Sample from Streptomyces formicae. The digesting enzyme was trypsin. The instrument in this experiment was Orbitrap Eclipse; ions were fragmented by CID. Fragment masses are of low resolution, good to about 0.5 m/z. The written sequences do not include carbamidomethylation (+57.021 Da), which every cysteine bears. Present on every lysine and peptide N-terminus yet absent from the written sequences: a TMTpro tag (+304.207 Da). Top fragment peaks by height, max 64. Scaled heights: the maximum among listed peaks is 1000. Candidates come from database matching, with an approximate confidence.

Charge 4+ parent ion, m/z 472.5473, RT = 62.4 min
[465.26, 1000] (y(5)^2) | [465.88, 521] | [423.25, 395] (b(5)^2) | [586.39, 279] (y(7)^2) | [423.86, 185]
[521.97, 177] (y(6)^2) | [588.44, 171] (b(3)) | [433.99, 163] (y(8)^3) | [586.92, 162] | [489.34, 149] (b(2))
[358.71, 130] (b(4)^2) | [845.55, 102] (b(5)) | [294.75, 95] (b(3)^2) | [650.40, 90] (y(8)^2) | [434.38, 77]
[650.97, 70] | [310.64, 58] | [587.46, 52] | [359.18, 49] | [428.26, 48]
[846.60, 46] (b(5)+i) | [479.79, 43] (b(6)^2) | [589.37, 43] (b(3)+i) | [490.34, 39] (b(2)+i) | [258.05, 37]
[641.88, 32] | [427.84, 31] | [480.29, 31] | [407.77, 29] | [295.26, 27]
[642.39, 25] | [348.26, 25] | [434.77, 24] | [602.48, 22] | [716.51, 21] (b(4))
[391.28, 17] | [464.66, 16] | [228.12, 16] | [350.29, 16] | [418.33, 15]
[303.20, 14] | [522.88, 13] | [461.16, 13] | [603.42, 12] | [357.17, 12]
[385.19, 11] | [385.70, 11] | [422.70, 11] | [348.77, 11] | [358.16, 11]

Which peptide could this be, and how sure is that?
1) LAVQELPQRPK, probability 99%

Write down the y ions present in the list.
y5, y6, y7 and y8.